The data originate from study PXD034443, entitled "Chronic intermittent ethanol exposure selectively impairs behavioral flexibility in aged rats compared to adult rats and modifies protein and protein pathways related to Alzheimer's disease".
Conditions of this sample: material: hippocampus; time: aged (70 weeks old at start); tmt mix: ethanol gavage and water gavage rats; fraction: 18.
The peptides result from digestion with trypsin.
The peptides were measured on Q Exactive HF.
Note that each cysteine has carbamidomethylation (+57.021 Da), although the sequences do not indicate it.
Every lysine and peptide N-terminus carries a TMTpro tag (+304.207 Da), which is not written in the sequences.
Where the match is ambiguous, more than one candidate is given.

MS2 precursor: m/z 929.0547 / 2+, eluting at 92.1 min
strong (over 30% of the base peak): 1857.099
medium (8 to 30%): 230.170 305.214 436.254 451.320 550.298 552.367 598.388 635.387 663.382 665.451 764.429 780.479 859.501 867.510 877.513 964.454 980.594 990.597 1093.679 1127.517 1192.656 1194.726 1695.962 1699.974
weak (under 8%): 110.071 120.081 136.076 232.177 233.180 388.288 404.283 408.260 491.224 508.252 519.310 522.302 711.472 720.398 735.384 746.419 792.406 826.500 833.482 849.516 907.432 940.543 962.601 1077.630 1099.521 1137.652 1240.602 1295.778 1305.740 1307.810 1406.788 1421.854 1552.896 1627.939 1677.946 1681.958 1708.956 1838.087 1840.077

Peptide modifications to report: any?
No, none to report.

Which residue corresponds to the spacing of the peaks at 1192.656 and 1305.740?
gap=113.084; residue=leucine or isoleucine (L/I); residue mass=113.084

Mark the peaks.
451.320 (y1), 552.367 (y2), 665.451 (y3), 780.479 (y4), 867.510 (y5), 980.594 (y6), 1093.679 (y7), 1194.726 (y8), 1307.810 (y9), 1421.854 (y10), 436.254 (b1), 550.298 (b2), 663.382 (b3), 764.429 (b4), 877.513 (b5), 990.597 (b6), 1077.630 (b7), 1192.656 (b8), 1305.740 (b9), 1406.788 (b10), 746.419 (b4-H2O), 859.501 (b5-H2O), 408.260 (a1), 522.302 (a2), 635.387 (a3), 849.516 (a5), 962.601 (a6), 1857.099 (p), 305.214 (whole tag)

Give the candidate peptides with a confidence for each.
#1 MNITLLSDLTK | almost certain

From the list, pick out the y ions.
y1, y2, y3, y4, y5, y6, y7, y8, y9 and y10.

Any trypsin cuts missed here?
It has none.

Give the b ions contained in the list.
b1, b2, b3, b4, b5, b6, b7, b8, b9 and b10.